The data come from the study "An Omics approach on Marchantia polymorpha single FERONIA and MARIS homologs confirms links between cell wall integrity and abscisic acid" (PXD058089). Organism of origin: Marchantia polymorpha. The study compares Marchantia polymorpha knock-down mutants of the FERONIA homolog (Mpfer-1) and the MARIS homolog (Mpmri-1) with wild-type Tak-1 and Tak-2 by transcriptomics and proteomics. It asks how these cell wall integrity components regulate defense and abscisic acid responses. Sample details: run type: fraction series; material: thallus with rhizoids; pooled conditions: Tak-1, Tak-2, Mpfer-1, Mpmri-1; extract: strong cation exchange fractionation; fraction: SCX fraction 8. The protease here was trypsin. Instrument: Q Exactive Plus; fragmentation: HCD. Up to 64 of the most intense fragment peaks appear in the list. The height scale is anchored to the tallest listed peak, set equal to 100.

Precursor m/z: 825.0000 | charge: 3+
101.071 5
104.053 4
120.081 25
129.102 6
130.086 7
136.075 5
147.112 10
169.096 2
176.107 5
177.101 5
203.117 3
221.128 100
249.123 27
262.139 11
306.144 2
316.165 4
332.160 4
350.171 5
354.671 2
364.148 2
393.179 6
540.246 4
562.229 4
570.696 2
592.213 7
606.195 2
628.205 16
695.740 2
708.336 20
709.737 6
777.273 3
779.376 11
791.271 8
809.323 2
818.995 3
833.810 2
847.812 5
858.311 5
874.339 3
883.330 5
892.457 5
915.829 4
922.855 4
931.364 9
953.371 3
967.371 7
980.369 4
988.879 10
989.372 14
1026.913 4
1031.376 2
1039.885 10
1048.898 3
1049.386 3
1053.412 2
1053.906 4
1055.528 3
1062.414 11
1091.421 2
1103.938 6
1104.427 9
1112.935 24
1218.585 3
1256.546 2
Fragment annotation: 147.11: y1 | 262.14: y2 | 393.18: y3 | 540.25: y4 | 306.14: y5++ | 708.34: y6 | 354.67: y6++ | 779.38: y7 | 892.46: y8 | 1055.53: y9 | 1218.59: y10 | 874.34: y14++ | 931.36: y15++ | 988.88: y16++ | 1062.41: y17++ | 1112.94: y18++ | 249.12: b2 | 350.17: b3 | 129.10: y1-H2O | 130.09: y1-NH3 | 922.86: y15-NH3++ | 980.37: y16-NH3++ | 1053.41: y17-H2O++ | 1053.91: y17-NH3++ | 1103.94: y18-H2O++ | 1104.43: y18-NH3++ | 332.16: b3-H2O | 221.13: a2 | 819.00: parent-H2O+++ | 169.10: int. AP | 316.17: int. PAF | 364.15: int. TFD | 562.23: int. PAFMD | 104.05: imm M | 120.08: imm F | 136.08: imm Y
Possible peptides:
- TFTFDNMMNDYYIAPAFMDK with a calcium ion in place of two protons (+37.947 Da) (unlocalised): 0.90